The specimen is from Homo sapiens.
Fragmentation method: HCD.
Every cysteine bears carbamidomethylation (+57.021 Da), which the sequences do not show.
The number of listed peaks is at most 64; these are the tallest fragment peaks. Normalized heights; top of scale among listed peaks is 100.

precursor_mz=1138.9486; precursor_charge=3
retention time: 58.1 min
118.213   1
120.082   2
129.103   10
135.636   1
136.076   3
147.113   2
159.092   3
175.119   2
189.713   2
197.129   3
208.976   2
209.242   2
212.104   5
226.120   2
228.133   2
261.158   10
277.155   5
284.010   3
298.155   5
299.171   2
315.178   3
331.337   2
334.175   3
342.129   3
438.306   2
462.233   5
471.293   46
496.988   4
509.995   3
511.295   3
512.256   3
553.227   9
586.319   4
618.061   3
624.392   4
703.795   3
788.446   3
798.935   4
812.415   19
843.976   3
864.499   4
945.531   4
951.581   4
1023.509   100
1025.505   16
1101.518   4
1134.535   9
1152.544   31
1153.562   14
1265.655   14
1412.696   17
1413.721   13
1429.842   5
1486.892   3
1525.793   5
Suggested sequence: WKPVLTINSIIYGLQYLFLEPNPEDPLNK
Estimated confidence: 90%
Theoretical neutral mass: 3413.8275 Da; Matched intensity: 76%; Bond coverage: 13 of 28; Protein's organism: Homo sapiens; Neutral mass: 3413.824 Da; Stretches of unproven order: W1-K2, P3-V4, T6-Y16, P21-N22, P23-E24, P26-L27
Interpreted peaks: 120.082: imm. F, 129.103: y(1)-H2O, 136.076: imm. Y, 147.113: y(1), 159.092: imm. W, 197.129: internal PV, 212.104: internal PN, 228.133: internal IN, 261.158: y(2), 277.155: internal IY, 298.155: b(2)-NH3, 299.171: internal GLQ, 315.178: b(2), 334.175: internal IYG, 342.129: internal PED, 438.306: internal KPVL, 462.233: internal YGLQ, 471.293: y(4), 511.295: b(4), 512.256: y(9)²⁺, 553.227: internal PNPED, 586.319: y(5), 624.392: b(5), 812.415: y(7), 945.531: b(16)²⁺, 1023.509: y(9), 1134.535: y(10)-H2O, 1152.544: y(10), 1265.655: y(11), 1412.696: y(12), 1525.793: y(13)